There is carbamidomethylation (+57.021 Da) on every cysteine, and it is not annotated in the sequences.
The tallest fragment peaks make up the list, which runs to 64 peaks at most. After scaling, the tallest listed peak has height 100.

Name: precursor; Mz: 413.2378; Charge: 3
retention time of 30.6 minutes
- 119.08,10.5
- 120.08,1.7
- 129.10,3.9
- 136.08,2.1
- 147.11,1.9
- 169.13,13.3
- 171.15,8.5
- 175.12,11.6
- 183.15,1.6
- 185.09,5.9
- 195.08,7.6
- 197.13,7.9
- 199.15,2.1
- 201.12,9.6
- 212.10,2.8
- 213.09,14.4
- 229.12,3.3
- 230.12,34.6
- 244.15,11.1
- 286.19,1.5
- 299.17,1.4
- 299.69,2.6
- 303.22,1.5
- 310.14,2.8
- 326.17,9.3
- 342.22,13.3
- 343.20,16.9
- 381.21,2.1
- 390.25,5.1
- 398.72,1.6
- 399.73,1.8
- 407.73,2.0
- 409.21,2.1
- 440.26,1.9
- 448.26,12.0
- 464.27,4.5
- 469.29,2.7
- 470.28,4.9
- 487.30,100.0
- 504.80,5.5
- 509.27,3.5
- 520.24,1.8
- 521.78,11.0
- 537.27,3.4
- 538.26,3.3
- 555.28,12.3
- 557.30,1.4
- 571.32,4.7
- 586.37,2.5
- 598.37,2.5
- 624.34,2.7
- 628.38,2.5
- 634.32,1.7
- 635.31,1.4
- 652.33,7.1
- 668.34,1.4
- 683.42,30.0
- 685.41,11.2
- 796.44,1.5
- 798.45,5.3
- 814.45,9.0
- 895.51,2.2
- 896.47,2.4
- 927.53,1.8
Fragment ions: [(169.13, "int(PV-CO)"), (175.12, "y1"), (185.09, "int(PS)"), (197.13, "int(PV)"), (212.10, "b2-H2O"), (213.09, "b2-NH3"), (230.12, "b2"), (244.15, "y4²⁺"), (286.19, "y2-NH3"), (299.17, "y8³⁺"), (303.22, "y2"), (310.14, "int(PDP)"), (326.17, "b3-NH3"), (342.22, "y6²⁺"), (343.20, "b3"), (381.21, "int(PVPS)"), (390.25, "y3"), (399.73, "y7²⁺"), (409.21, "int(PDPV)"), (448.26, "y8²⁺"), (469.29, "y4-H2O"), (470.28, "y4-NH3"), (487.30, "y4"), (504.80, "y9²⁺"), (537.27, "b5-H2O"), (538.26, "b5-NH3"), (555.28, "b5"), (586.37, "y5"), (624.34, "a6"), (634.32, "b6-H2O"), (635.31, "b6-NH3"), (652.33, "b6"), (683.42, "y6"), (798.45, "y7"), (895.51, "y8")]
Top hit: TQLPDPVPSKR
ID confidence: 0.99
Calculated mass: 1236.6826 Da | Share of listed intensity explained: 75% | Source protein: tRNA wybutosine-synthesizing protein 2 homolog (TRMT12, Q53H54) | Position in protein: 87-97

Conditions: The sample was taken from Homo sapiens. Fragmentation type: HCD.